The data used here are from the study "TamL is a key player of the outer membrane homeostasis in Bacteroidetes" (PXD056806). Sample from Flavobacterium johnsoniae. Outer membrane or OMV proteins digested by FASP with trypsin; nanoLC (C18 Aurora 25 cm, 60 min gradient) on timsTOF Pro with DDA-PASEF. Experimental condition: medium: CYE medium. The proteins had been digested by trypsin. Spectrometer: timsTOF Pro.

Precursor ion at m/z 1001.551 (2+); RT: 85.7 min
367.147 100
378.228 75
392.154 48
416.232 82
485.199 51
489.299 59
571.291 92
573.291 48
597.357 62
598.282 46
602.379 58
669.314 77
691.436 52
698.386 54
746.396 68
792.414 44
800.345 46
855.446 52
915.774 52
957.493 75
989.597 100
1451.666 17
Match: DGPSAGIAMLTSLVSLLTQK (highly likely, 90%)
Modified residues: none; Elemental formula: C87H152N22O29S; Share of listed intensity explained: 25%; Backbone bonds with an ion: 6 of 19; Organism: Flavobacterium johnsoniae; Observed mass: 2001.087 Da
What each peak is: 489.299 (y4) | 602.379 (y5) | 485.199 (b6) | 598.282 (b7) | 669.314 (b8) | 800.345 (b9)